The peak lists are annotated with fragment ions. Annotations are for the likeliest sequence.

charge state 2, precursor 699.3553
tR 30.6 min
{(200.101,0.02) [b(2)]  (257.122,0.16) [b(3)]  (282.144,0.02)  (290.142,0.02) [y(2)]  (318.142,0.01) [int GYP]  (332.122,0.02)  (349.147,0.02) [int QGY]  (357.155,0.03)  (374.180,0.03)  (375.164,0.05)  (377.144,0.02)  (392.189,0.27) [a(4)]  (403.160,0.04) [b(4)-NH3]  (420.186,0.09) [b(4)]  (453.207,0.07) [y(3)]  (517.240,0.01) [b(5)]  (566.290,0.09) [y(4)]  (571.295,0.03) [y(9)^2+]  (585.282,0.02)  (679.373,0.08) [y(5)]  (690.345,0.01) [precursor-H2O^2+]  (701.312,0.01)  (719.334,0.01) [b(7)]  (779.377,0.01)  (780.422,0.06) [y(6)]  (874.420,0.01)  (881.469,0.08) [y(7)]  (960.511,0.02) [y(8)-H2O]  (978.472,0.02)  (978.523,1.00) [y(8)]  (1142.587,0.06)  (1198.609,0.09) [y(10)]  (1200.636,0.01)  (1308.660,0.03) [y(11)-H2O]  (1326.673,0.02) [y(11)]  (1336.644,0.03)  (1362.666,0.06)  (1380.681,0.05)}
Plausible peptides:
1) AQGYPTTIIYDR - 0.99
Theoretical neutral mass: 1396.6987 Da
Mass error: -1.9 ppm
Share of listed intensity explained: 83%
Bonds covered: 10 of 11
Measured neutral mass: 1396.696 Da
Order not fixed by the main ion series: D11-R12

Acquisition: Species sampled: Caulobacter vibrioides NA1000. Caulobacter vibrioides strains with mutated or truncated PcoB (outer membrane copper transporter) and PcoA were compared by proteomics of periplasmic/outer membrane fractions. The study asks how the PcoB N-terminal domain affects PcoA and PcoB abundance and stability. Sample conditions: strain: NA1000; medium: PYE. The proteins had been digested by trypsin. Run on timsTOF Pro.